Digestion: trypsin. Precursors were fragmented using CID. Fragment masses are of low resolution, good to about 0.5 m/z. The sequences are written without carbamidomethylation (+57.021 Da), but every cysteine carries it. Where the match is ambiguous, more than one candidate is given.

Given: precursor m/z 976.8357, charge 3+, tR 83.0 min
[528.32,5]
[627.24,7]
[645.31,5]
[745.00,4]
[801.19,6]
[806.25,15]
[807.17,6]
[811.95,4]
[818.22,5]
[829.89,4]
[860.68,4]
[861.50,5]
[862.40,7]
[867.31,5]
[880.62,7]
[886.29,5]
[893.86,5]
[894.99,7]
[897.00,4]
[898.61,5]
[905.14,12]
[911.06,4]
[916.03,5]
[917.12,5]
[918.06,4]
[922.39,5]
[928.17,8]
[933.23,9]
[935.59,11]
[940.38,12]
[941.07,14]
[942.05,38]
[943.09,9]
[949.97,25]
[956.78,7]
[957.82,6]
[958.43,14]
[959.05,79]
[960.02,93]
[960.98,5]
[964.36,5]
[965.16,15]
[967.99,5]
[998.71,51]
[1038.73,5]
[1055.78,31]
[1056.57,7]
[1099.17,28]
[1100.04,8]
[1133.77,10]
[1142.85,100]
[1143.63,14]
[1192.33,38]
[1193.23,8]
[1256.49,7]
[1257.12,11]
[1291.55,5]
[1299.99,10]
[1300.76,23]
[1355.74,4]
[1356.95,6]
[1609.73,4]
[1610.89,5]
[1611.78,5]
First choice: SEISEVSSNPQGLLLEALHSAGYSGALAK
Confidence: 0.90
Theoretical neutral mass: 2927.4876 Da
Intensity explained: 41%
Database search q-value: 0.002
Precursor neutral mass: 2927.485 Da
Order taken from the database: S1-E2, I3-S4, E5-V6, G12-K29
Fragment annotation: 627.24 b6-18, 645.31 b6, 886.29 y18^2, 905.14 y27^3, 933.23 b9, 941.07 y19-18^2, 949.97 y19^2, 998.71 y20^2, 1055.78 y21^2, 1099.17 y22^2, 1133.77 y23-18^2, 1142.85 y23^2, 1192.33 y24^2 or b23^2, 1257.12 y25^2, 1299.99 b26^2 or y26^2, 1356.95 y27^2